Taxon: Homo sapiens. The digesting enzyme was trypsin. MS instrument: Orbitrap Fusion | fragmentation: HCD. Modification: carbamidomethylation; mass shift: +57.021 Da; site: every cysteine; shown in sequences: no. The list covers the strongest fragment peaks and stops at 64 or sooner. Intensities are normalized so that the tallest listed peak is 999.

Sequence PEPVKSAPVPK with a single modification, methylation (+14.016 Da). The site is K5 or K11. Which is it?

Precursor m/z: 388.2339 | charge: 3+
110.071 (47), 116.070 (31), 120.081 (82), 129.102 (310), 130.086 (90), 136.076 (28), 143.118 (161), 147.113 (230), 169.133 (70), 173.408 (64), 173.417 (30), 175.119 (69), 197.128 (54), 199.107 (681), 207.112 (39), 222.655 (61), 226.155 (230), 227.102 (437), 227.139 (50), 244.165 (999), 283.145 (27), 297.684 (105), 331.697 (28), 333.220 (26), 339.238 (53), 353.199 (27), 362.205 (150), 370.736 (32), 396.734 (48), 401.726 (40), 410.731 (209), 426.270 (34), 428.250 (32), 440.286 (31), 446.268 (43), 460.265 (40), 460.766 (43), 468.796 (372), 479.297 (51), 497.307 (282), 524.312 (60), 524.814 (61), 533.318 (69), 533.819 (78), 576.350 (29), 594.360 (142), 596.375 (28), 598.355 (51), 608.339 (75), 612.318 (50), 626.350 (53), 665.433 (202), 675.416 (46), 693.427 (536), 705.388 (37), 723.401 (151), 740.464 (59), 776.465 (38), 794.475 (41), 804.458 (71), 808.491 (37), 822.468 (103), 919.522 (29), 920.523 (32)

Site = K5; peptide = PEPVK[Methyl]SAPVPK. K5, not K11, is consistent with y1 at 147.113, y2 at 244.165 and b8++ at 410.731.

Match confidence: strong, 90%
Explained peaks:
* 129.102 = y1-H2O
* 130.086 = y1-NH3
* 147.113 = y1
* 169.133 = int(PV-CO)
* 197.128 = int(PV)
* 199.107 = a2
* 226.155 = y2-H2O
* 227.102 = b2
* 227.139 = y2-NH3
* 244.165 = y2
* 339.238 = int(PVK[Methyl])
* 353.199 = b7-H2O++
* 362.205 = b7++
* 370.736 = y7++
* 401.726 = b8-H2O++
* 410.731 = b8++
* 426.270 = int(PVK[Methyl]S)
* 440.286 = y4
* 460.265 = b9++
* 460.766 = b9++ isotope
* 468.796 = y9++
* 497.307 = int(PVK[Methyl]SA)
* 524.312 = y10-H2O++
* 524.814 = y10-H2O++ isotope
* 533.318 = y10++
* 533.819 = y10++ isotope
* 594.360 = int(PVK[Methyl]SAP)
* 598.355 = y6
* 705.388 = b7-H2O
* 723.401 = b7
* 740.464 = y7
* 919.522 = b9
* 920.523 = b9 isotope